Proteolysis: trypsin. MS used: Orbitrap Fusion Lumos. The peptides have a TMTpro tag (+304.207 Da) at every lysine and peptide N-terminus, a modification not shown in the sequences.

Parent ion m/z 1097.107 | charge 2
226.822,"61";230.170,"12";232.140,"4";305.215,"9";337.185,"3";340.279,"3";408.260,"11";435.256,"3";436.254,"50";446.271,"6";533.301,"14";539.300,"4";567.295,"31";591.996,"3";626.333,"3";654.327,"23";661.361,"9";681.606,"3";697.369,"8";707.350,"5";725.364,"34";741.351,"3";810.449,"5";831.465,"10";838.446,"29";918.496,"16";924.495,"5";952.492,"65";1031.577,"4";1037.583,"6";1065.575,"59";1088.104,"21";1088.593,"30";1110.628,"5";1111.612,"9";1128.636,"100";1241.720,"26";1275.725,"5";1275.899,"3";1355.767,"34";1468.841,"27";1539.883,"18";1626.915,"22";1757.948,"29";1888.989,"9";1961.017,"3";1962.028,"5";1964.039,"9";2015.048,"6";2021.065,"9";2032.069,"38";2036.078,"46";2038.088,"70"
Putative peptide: MMSALNLPLSGIQSTLGR
Estimated confidence: 99%
Modified residues: only the fixed ones | Formula: C88[13C]7H166N24[15N]2O28S2 | Intensity explained: 71% | Bond coverage: 14 of 17 | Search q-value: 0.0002 | Stretches of unproven order: G11-I12, T15-L16, G17-R18
Peak labels:
| m/z | ion |
|---|---|
| 232.140 | y2 |
| 305.215 | intact tag |
| 408.260 | a1 |
| 436.254 | b1 |
| 446.271 | y4 |
| 533.301 | y5 |
| 539.300 | a2 |
| 567.295 | b2 |
| 626.333 | a3 |
| 654.327 | b3 |
| 661.361 | y6 |
| 697.369 | a4 |
| 707.350 | b4-H2O |
| 725.364 | b4 |
| 810.449 | a5 |
| 831.465 | y8 |
| 838.446 | b5 |
| 918.496 | y9 |
| 924.495 | a6 |
| 952.492 | b6 |
| 1031.577 | y10 |
| 1037.583 | a7 |
| 1065.575 | b7 |
| 1088.104 | precursor-H2O^2 |
| 1088.593 | precursor-NH3^2 |
| 1110.628 | y11-H2O |
| 1111.612 | y11-NH3 |
| 1128.636 | y11 |
| 1241.720 | y12 |
| 1355.767 | y13 |
| 1468.841 | y14 |
| 1539.883 | y15 |
| 1626.915 | y16 |
| 1757.948 | y17 |